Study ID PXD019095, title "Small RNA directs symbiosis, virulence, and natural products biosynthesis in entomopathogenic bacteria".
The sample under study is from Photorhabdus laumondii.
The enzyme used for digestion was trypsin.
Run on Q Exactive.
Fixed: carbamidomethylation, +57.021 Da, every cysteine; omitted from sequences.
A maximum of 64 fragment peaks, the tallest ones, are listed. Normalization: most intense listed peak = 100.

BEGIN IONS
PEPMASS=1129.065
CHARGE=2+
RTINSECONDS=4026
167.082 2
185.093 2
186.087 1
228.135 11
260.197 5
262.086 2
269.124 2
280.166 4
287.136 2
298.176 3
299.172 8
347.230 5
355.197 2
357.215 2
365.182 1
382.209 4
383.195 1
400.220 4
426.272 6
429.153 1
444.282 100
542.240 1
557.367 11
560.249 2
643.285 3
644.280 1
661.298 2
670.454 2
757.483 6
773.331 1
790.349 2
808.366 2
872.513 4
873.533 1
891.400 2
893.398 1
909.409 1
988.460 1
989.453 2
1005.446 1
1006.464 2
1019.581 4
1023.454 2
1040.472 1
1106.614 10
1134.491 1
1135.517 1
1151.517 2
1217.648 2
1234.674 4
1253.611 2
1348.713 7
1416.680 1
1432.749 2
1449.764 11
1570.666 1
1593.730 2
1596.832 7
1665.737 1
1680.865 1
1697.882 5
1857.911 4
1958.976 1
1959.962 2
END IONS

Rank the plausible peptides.
INATCTFTNQSFDSLIPSLK [0.99]

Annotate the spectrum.
int PS-H2O at 167.082, int PS at 185.093, int NA at 186.087, b_2 at 228.135, y_2 at 260.197, int TC at 262.086, int NAT-H2O at 269.124, int IPS-H2O at 280.166, int NAT at 287.136, int IPS at 298.176, b_3 at 299.172, y_3 at 347.230, b_4-H2O at 382.209, b_4-NH3 at 383.195, b_4 at 400.220, y_4-H2O at 426.272, y_4 at 444.282, b_5-H2O at 542.240, y_5 at 557.367, b_5 at 560.249, b_6-H2O at 643.285, b_6-H2O 13C at 644.280, b_6 at 661.298, y_6 at 670.454, y_7 at 757.483, b_7-H2O at 790.349, b_7 at 808.366, y_8 at 872.513, b_8-H2O at 891.400, b_8 at 909.409, b_9-H2O at 1005.446, b_9-H2O 13C at 1006.464, y_9 at 1019.581, b_9 at 1023.454, y_10 at 1106.614, b_10-NH3 at 1134.491, b_10 at 1151.517, y_11-NH3 at 1217.648, y_11 at 1234.674, y_12 at 1348.713, y_13 at 1449.764, y_14 at 1596.832, y_15-NH3 at 1680.865, y_15 at 1697.882, y_16 at 1857.911

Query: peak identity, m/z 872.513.
The peak at m/z 872.513 belongs to y_8, i.e. the last 8 residues (DSLIPSLK), charge 1+.

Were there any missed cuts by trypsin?
Missed cleavages: none.

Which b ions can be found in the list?
b2, b3, b4, b5, b6, b7, b8, b9 and b10.

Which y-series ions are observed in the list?
y2, y3, y4, y5, y6, y7, y8, y9, y10, y11, y12, y13, y14, y15 and y16.